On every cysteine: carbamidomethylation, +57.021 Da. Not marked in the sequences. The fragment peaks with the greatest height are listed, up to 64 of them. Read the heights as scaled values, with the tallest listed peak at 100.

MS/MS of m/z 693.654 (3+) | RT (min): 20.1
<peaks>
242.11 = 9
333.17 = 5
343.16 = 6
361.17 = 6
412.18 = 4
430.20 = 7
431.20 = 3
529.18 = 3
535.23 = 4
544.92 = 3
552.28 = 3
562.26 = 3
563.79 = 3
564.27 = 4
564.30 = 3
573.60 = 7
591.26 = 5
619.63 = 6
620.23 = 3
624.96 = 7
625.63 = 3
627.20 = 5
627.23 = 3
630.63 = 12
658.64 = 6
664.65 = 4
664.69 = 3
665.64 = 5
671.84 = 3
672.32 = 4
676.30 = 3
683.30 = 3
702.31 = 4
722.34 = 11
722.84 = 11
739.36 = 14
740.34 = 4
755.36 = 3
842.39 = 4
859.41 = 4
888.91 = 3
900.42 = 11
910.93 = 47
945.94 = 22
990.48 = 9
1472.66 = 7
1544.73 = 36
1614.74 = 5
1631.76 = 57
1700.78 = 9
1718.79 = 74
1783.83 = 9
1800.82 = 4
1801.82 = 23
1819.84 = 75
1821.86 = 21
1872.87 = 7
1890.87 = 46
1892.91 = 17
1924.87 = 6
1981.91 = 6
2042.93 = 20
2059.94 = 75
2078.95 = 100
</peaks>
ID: STATSSTTSQHHIMGVYN(+0.98)R (85%)
PTMs: deamidation on N18 | Monoisotopic mass: 2077.9487 Da | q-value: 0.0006 | Source protein: Acetylornithine aminotransferase 2 (argD2, Q9A652) | Position in protein: 2-20 | Taxon: Caulobacter vibrioides | Precursor neutral mass: 2077.940 Da
Marked peaks: 2078.95 is precursor+ | 1819.84 is y(16)+ | 1718.79 is y(15)+ | 1631.76 is y(14)+ | 1890.87 is y(17)+ | 1544.73 is y(13)+ | 1801.82 is y(16)-H2O+ | 945.94 is y(17)++ | 722.84 is y(12)++ iso1 | 722.34 is y(12)++ | 990.48 is y(8)+ | 1700.78 is y(15)-H2O+ | 242.11 is b(3)-H2O+ | 1872.87 is y(17)-H2O+ | 361.17 is b(4)+ | 343.16 is b(4)-H2O+ | 1614.74 is y(14)-NH3+ | 664.65 is y(18)+++ | 535.23 is b(6)+ | 564.27 is y(9)++ | 740.34 is y(6)+ | 552.28 is y(4)+

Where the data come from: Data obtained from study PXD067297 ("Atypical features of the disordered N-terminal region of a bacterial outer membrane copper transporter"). Source organism: Caulobacter vibrioides NA1000. Protease: trypsin. Instrument = timsTOF Pro.